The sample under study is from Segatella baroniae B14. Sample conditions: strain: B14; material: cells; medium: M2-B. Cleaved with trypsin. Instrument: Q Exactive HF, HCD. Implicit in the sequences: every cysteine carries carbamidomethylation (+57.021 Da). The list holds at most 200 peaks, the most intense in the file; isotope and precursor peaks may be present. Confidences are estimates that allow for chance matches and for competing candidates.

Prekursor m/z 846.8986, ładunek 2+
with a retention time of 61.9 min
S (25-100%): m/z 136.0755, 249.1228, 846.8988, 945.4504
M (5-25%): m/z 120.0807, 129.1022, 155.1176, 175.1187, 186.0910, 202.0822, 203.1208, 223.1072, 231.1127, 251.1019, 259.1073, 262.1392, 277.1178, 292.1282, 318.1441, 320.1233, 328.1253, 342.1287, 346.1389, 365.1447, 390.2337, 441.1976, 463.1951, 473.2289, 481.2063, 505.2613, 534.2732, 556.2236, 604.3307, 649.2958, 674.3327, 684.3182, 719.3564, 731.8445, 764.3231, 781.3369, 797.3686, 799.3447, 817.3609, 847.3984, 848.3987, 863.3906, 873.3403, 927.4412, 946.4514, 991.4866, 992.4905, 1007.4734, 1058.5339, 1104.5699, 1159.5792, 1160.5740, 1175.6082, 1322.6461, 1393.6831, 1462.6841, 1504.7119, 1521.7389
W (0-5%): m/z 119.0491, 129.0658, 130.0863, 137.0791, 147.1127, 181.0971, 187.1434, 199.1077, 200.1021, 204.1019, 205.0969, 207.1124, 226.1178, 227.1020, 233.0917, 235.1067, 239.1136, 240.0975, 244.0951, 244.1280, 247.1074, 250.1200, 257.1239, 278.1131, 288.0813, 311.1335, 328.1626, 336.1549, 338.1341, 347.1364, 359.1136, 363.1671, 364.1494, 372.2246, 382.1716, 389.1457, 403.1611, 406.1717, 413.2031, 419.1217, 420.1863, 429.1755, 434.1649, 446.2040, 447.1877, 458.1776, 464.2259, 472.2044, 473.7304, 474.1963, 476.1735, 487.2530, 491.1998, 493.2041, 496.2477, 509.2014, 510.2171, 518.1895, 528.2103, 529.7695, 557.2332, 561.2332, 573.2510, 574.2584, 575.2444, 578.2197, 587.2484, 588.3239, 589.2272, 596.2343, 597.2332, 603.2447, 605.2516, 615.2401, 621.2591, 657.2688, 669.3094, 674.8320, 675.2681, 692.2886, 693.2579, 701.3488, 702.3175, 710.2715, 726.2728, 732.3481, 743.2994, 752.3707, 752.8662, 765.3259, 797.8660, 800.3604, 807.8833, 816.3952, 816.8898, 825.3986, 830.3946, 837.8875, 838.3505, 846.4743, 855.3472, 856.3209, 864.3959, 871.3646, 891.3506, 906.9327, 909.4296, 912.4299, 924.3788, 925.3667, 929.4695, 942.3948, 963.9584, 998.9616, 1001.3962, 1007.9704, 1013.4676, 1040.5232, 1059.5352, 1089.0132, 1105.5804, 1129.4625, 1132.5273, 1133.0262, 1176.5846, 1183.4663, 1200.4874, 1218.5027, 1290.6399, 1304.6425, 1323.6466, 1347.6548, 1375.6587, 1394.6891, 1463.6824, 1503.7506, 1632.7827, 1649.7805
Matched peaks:
| m/z | ion |
|---|---|
| 175.1187 | y1 +R |
| 534.2732 | y4 +MLD |
| 649.2958 | y5 +D |
| 764.3231 | y6 +D |
| 863.3906 | y7 +V |
| 991.4866 | y8 +K |
| 496.2477 | y8++ |
| 1104.5699 | y9 +L |
| 1175.6082 | y10 +A |
| 1290.6399 | y11 +D |
| 1347.6548 | y12 +G |
| 674.3327 | y12++ |
| 1462.6841 | y13 +D |
| 731.8445 | y13++ |
| 797.3686 | y14++ +M |
| 231.1127 | b2 +VM |
| 346.1389 | b3 +D |
| 403.1611 | b4 +G |
| 518.1895 | b5 +D |
| 589.2272 | b6 +A |
| 702.3175 | b7 +L |
| 929.4695 | b9 +KV |
| 203.1208 | a2 |
| 318.1441 | a3 |
| 561.2332 | a6 |
| 837.8875 | precursor-H2O++ |
| 846.8988 | precursor++ |
| 288.0813 | DGD internal |
| 419.1217 | MDGD internal |
| 674.8320 | y12++ iso1 |
| 732.3481 | y13++ iso1 |
| 765.3259 | y6 iso1 |
| 797.8660 | y14++ iso1 |
| 847.3984 | precursor++ iso1 |
| 864.3959 | y7 iso1 |
| 992.4905 | y8 iso1 |
| 1105.5804 | y9 iso1 |
| 1463.6824 | y13 iso1 |
Peptide call: VMDGDALKVDDMLDR
Posterior probability: 0.99
Modifications: none; Chemical formula: C69H117N19O26S2; Calculated monoisotopic mass: 1691.7859 Da; Precursor mass error: -1.9 ppm; Backbone bonds with an ion: 12 of 14; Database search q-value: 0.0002; Species: Segatella baroniae; Precursor neutral mass: 1691.783 Da
Apparently also in the isolation window: EFSYSNYQQAYTLPEDVDKDK [z=3] - y1 147.1127, y2 262.1392, b2 277.1178, b3 364.1494, y3 390.2337, y4 505.2613, y5 604.3307, y6 719.3564, y7 848.3987, b7 891.3506, y8 945.4504, y9 1058.5339, y10 1159.5792, b10 1218.5027, y11 1322.6461, y12 1393.6831, y13 1521.7389